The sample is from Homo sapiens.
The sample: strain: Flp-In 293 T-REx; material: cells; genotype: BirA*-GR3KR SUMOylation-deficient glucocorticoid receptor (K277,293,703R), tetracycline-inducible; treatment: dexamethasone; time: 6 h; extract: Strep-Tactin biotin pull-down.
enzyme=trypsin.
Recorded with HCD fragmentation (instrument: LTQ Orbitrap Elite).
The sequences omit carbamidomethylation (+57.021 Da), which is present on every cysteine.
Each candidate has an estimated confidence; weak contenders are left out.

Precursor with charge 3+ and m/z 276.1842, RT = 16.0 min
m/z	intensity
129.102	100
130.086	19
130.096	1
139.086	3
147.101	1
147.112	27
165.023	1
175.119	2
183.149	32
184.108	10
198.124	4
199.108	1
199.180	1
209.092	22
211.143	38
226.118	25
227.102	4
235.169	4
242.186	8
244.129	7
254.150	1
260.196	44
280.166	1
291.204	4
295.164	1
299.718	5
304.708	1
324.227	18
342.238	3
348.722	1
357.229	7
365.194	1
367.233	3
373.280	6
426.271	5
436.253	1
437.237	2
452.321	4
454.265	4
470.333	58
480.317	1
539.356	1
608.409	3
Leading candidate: IDKPILK
Chance of being right: 80%
Other possibilities: DIKPIIK (5%)
Precursor neutral mass: 825.531 Da
Matched peaks (best match): 129.102 (y(1)-H2O) | 130.086 (y(1)-NH3) | 147.112 (y(1)) | 242.186 (y(2)-H2O) | 260.196 (y(2)) | 291.204 (y(5)-NH3++) | 299.718 (y(5)++) | 324.227 (internal PIL) | 357.229 (y(6)++) | 373.280 (y(3)) | 426.271 (a(4)) | 436.253 (b(4)-H2O) | 437.237 (b(4)-NH3) | 452.321 (y(4)-H2O) | 454.265 (b(4)) | 470.333 (y(4))